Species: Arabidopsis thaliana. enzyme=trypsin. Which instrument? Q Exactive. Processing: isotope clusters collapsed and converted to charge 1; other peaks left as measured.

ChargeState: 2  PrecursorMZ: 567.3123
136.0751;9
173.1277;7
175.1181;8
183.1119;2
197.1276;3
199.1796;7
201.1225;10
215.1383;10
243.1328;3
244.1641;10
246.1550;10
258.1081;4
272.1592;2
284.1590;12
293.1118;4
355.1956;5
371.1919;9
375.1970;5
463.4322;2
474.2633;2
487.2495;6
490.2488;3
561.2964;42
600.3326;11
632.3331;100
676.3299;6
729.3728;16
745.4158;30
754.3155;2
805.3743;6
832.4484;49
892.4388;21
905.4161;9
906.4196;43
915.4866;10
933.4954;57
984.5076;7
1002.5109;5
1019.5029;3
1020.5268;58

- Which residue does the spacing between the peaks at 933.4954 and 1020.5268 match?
  The peaks are 87.0314 apart, matching serine (S) with residue mass 87.0320.

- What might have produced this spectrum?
  1. ISTSLASVEAR	99%

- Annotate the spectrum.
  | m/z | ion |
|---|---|
| 173.1277 | a2 |
| 175.1181 | y1 |
| 183.1119 | b2-18 |
| 201.1225 | b2 |
| 246.1550 | y2 |
| 272.1592 | int. SLA |
| 284.1590 | b3-18 |
| 371.1919 | b4-18 |
| 375.1970 | y3 |
| 474.2633 | y4 |
| 561.2964 | y5 |
| 632.3331 | y6 |
| 745.4158 | y7 |
| 832.4484 | y8 |
| 915.4866 | y9-18 |
| 933.4954 | y9 |
| 1002.5109 | y10-18 |
| 1020.5268 | y10 |

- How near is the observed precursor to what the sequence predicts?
  The calculated m/z equals 567.3117; accordingly, the error equals +1.1 ppm.

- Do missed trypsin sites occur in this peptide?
  Zero missed sites.

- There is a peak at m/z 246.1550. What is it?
  That's y2 at m/z 246.1550, in other words the last 2 residues (AR), charge 1+.

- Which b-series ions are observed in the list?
  b2.